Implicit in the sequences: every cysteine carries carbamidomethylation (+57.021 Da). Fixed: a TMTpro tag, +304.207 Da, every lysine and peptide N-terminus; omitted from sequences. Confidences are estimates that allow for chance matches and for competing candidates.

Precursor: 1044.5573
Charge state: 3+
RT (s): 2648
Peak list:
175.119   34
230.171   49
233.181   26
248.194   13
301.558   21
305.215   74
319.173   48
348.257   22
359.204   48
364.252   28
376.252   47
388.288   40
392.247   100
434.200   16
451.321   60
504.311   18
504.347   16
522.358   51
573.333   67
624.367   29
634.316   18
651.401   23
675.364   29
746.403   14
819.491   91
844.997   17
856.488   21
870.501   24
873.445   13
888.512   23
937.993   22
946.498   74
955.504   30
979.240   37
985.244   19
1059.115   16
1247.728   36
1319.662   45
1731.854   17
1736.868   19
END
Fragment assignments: y1 +K 451.321, y2 +A 522.358, y3 +E 651.401, y5 +PA 819.491, b1 +S 392.247, b4 +PGE 675.364, b5 +A 746.403, y2-H2O 504.347, y6-H3PO4 888.512, y11-H3PO4^2 844.997, b7-H3PO4 1247.728, b7-H3PO4^2 624.367, a1 364.252, cleaved tag 305.215
Proposed peptide: SPGEAKS(+79.97)PAEAKS(+79.97)PAEAK
Probability: 99%
Next best: none in contention
PTMs: phosphorylation on S7 and phosphorylation on S13; Error: +1.3 ppm; Intensity explained: 42%; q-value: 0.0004; Species: Mus musculus; Measured neutral mass: 3130.650 Da

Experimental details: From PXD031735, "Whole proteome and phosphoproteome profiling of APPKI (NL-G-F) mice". Taxon: Mus musculus. Recorded for this sample: material: brain. Digestion protease: trypsin. Instrument and fragmentation method: Q Exactive HF, HCD.